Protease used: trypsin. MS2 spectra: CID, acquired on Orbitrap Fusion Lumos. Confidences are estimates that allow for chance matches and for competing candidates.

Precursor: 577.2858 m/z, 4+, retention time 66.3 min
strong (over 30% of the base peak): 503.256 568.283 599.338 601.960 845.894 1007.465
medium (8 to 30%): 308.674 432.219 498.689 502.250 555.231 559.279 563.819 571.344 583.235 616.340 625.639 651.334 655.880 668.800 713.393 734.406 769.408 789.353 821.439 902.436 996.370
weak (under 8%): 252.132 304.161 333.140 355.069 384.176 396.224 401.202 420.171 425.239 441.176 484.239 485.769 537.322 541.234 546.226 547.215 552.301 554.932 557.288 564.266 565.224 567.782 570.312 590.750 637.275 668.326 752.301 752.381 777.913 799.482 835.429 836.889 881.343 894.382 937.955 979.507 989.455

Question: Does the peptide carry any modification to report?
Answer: Negative.

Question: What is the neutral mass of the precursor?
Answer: 2305.114 Da, where the mass equals 4 times (m/z − 1.00728).

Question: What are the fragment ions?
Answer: 304.16 = y2 +ER, 432.22 = y3 +Q, 503.26 = y4 +A, 252.13 = y4^2, 616.34 = y5 +L, 308.67 = y5^2, 485.77 = y9^2, 563.82 = y10^2 +R, 599.34 = y11^2 +A, 655.88 = y12^2 +L, 713.39 = y13^2 +D, 777.91 = y14^2 +E, 835.43 = y15^2 +D, 557.29 = y15^3, 637.28 = b5, 752.30 = b6 +D, 881.34 = b7 +E, 441.18 = b7^2, 996.37 = b8 +D, 498.69 = b8^2, 555.23 = b9^2 +L, 590.75 = b10^2 +A, 668.80 = b11^2 +R, 789.35 = b14^2 +PSG, 845.89 = b15^2 +L, 564.27 = b15^3, 902.44 = b16^2 +L, 601.96 = b16^3, 937.96 = b17^2 +A, 625.64 = b17^3, 668.33 = b18^3 +Q, 546.23 = b9-H2O^2, 836.89 = b15-H2O^2

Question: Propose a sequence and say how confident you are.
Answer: RMDSFDEDLARPSGLLAQER
Certainty: very high
Competing matches: none close

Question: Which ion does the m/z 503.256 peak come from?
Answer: Assignment for m/z 503.256: y4, i.e. the last 4 residues (AQER), charge 1+.

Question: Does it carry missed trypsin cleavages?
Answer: 1 found, after R1.